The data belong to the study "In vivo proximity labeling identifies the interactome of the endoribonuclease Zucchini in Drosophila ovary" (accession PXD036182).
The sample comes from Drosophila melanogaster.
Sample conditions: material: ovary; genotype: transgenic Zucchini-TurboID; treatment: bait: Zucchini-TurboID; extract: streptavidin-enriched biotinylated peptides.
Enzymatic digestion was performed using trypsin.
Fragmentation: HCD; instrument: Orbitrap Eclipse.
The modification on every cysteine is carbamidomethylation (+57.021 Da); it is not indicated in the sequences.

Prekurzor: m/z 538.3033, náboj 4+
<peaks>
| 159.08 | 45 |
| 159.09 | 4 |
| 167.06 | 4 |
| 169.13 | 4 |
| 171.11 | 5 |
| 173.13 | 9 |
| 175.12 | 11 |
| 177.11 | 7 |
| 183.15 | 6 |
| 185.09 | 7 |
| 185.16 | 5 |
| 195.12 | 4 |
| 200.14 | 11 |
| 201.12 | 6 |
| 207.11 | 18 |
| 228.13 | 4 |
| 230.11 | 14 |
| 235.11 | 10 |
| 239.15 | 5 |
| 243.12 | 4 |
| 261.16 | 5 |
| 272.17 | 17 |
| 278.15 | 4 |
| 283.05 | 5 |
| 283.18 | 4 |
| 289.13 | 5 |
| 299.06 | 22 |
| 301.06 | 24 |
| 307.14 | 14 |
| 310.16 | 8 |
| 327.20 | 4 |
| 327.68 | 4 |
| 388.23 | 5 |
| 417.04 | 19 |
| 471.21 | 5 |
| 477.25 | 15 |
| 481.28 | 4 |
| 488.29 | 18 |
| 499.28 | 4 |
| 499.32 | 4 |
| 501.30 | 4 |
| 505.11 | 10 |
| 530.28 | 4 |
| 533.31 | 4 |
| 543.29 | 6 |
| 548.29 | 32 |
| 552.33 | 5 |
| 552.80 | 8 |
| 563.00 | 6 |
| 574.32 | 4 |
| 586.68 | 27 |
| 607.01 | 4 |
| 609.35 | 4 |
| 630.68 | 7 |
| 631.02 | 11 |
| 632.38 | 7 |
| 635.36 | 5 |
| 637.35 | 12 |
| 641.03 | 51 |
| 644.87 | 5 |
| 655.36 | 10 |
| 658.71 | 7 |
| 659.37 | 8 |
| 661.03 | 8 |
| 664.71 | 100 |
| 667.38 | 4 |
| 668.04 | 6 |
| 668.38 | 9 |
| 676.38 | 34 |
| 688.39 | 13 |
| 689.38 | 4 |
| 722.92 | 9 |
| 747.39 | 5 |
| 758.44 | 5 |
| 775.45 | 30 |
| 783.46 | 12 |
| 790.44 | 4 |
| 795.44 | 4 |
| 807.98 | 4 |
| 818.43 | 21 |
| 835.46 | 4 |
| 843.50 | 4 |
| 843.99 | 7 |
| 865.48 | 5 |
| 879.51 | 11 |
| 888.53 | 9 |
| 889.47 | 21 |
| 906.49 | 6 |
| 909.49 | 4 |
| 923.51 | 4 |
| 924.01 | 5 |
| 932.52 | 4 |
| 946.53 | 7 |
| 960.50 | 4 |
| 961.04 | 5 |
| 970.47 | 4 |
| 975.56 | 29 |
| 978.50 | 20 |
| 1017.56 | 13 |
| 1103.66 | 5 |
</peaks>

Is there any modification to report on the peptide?
No.

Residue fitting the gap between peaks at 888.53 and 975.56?
It works out to 87.03, which fits serine (S) (residue mass 87.03).

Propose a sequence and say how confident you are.
#1 SAAYAARWVAKSLVKAGLCK (confident)

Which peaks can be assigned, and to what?
b2+ 159.08
Imm-W 159.09
int(VA) 171.11
int(SL-CO) 173.13
int(AK) 200.14
int(SL) 201.12
int(AY-CO) 207.11
b3+ 230.11
int(AY) 235.11
y2-H2O+ 289.13
y2+ 307.14
y7++ 388.23
y4+ 477.25
y9++ 488.29
y5+ 548.29
y10++ 552.33
y15+++ 563.00
y16+++ 586.68
y17+++ 641.03
y18+++ 664.71
y6+ 676.38
y7+ 775.45
y15++ 843.99
y16++ 879.51
y8+ 888.53
y17++ 961.04
y9+ 975.56
y10+ 1103.66

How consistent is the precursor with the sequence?
Computed m/z 538.3030, giving +0.5 ppm error.

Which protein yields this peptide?
S-adenosylmethionine synthase (Sams, P40320), residues 304 to 323; the same sequence is also encoded elsewhere (other genes: 2).

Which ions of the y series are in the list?
y2, y4, y5, y6, y7, y8, y9, y10, y15, y16, y17 and y18.

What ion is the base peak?
m/z 664.71, ion y18+++, the last 18 residues (AYAARWVAKSLVKAGLCK), charge 3+.